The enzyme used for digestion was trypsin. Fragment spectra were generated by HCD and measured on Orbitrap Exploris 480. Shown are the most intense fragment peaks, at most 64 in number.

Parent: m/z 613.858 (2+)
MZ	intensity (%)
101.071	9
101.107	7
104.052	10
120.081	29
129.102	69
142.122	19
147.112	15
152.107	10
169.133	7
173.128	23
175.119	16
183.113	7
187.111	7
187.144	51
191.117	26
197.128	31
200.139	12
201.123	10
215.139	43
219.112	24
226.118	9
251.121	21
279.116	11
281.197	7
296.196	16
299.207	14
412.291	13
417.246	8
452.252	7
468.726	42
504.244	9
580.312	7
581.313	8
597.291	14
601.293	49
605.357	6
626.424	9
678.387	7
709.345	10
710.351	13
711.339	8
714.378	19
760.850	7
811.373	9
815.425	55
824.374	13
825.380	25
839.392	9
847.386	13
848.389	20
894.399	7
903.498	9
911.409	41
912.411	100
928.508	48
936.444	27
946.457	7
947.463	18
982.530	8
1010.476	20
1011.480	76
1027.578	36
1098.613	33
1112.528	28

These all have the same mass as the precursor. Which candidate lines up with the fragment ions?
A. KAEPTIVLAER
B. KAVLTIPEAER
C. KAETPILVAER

B

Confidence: confident
Peak assignments: 815.425 -> y7, 601.293 -> y5, 928.508 -> y8, 1027.578 -> y9, 1098.613 -> y10, 714.378 -> y6, 175.119 -> y1, 299.207 -> b3, 412.291 -> b4, 200.139 -> b2, 626.424 -> b6, 504.244 -> y4, 101.107 -> a1, 281.197 -> b3-H2O, 183.113 -> b2-NH3